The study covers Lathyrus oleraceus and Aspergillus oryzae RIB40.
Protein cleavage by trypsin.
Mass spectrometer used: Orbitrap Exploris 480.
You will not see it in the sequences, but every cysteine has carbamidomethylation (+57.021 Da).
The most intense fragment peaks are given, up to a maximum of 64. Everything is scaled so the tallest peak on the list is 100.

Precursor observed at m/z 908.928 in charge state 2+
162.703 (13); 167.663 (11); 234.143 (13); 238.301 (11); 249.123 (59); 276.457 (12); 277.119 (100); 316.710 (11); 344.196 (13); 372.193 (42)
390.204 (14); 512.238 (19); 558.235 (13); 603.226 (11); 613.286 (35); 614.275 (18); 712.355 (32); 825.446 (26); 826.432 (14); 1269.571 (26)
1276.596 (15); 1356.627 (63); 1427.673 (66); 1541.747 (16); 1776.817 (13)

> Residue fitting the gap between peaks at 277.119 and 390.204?
Taking the difference yields 113.085, in agreement with leucine or isoleucine (L/I), residue mass 113.084.

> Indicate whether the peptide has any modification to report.
No reportable modification.

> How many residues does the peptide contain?
Residues: 16.

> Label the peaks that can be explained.
mz,ion
234.143,y2
249.123,a2
277.119,b2
372.193,b3-H2O
390.204,b3
512.238,y4
613.286,y5
712.355,y6
825.446,y7
1269.571,y11
1356.627,y12
1427.673,y13

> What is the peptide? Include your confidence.
1) EFIASDDDVIVTDYSK (0.99)

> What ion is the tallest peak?
The peak at m/z 277.119 belongs to b2, i.e. the first 2 residues (EF), charge 1+.

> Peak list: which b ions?
b2 and b3.

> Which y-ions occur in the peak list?
y2, y4, y5, y6, y7, y11, y12 and y13.

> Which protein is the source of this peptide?
Carboxypeptidase M14B (AO090120000008, Q2U717, Aspergillus oryzae), residues 362 to 377.